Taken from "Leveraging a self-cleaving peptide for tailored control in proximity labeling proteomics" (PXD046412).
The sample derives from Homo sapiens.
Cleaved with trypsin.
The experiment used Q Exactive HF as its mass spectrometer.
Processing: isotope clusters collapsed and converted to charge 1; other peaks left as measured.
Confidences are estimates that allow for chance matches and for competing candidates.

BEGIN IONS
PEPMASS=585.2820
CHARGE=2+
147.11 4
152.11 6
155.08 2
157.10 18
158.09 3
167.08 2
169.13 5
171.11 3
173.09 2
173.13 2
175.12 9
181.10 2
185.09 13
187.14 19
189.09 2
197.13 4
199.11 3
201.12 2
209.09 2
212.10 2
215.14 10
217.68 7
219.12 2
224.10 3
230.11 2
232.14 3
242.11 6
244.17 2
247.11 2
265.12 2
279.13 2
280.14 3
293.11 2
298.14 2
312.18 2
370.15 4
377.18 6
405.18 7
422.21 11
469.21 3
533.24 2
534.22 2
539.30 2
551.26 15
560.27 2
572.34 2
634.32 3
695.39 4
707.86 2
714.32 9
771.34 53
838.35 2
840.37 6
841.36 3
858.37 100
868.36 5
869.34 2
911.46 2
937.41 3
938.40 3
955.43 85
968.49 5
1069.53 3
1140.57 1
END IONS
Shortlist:
1. LTPSGYEW(+3.99)GR (90%)
Formula: C52H76N14O17
Calculated monoisotopic mass: 1168.5513 Da
Error: -1.6 ppm
Share of listed intensity explained: 80%
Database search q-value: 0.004
Protein match: Pre-mRNA-processing-splicing factor 8 (PRPF8, Q6P2Q9)
Protein's organism: Homo sapiens
Order taken from the database: L1-T2
Fragment annotation:
* 157.10 = int. PS-CO
* 158.09 = y1-NH3
* 167.08 = int. PS-H2O
* 171.11 = int. TP-CO
* 175.12 = y1
* 181.10 = int. TP-H2O
* 185.09 = int. PS
* 187.14 = a2
* 197.13 = b2-H2O
* 199.11 = int. TP
* 215.14 = b2
* 224.10 = int. PSG-H2O
* 232.14 = y2
* 242.11 = int. PSG
* 265.12 = int. YE-CO
* 293.11 = int. YE
* 405.18 = y3-NH3
* 422.21 = y3
* 469.21 = y8-H2O²⁺
* 533.24 = y4-H2O
* 534.22 = int. PSGYE
* 551.26 = y4
* 714.32 = y5
* 771.34 = y6
* 840.37 = y7-H2O
* 858.37 = y7
* 937.41 = y8-H2O
* 938.40 = y8-NH3
* 955.43 = y8